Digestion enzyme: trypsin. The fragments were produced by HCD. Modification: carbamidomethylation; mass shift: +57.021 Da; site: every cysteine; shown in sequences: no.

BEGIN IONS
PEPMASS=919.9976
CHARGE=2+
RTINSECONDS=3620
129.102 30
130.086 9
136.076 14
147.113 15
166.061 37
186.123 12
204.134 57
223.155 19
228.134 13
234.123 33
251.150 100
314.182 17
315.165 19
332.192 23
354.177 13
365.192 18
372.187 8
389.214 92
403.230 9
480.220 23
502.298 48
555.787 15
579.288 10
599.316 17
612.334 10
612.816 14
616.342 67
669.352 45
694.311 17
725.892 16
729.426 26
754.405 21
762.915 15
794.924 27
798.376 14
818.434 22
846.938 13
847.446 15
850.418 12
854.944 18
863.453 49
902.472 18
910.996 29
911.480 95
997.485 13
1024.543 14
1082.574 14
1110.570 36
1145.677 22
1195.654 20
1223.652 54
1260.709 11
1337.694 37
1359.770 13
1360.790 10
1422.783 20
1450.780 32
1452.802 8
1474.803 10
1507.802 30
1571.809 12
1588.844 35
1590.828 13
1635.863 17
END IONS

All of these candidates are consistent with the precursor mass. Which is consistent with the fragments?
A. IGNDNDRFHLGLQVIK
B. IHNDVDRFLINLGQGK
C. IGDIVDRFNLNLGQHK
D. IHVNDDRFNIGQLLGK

IHNDVDRFLINLGQGK, option B.

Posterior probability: 99%
Matched peaks:
m/z 147.113: y1
m/z 204.134: y2
m/z 332.192: y3
m/z 389.214: y4
m/z 502.298: y5
m/z 616.342: y6
m/z 729.426: y7
m/z 1145.677: y10
m/z 1260.709: y11
m/z 1359.770: y12
m/z 1474.803: y13
m/z 1588.844: y14
m/z 794.924: y14²⁺
m/z 863.453: y15²⁺
m/z 251.150: b2
m/z 365.192: b3
m/z 480.220: b4
m/z 579.288: b5
m/z 694.311: b6
m/z 850.418: b7
m/z 997.485: b8
m/z 1110.570: b9
m/z 555.787: b9²⁺
m/z 1223.652: b10
m/z 612.334: b10²⁺
m/z 1337.694: b11
m/z 669.352: b11²⁺
m/z 1450.780: b12
m/z 725.892: b12²⁺
m/z 1507.802: b13
m/z 754.405: b13²⁺
m/z 1635.863: b14
m/z 818.434: b14²⁺
m/z 846.938: b15²⁺
m/z 129.102: y1-H2O
m/z 130.086: y1-NH3
m/z 186.123: y2-H2O
m/z 314.182: y3-H2O
m/z 315.165: y3-NH3
m/z 372.187: y4-NH3
m/z 599.316: y6-NH3
m/z 1571.809: y14-NH3
m/z 854.944: y15-NH3²⁺
m/z 223.155: a2
m/z 1082.574: a9
m/z 1195.654: a10
m/z 1422.783: a12
m/z 910.996: parent-H2O²⁺
m/z 911.480: parent-NH3²⁺
m/z 228.134: int IN
m/z 847.446: b15²⁺ isotope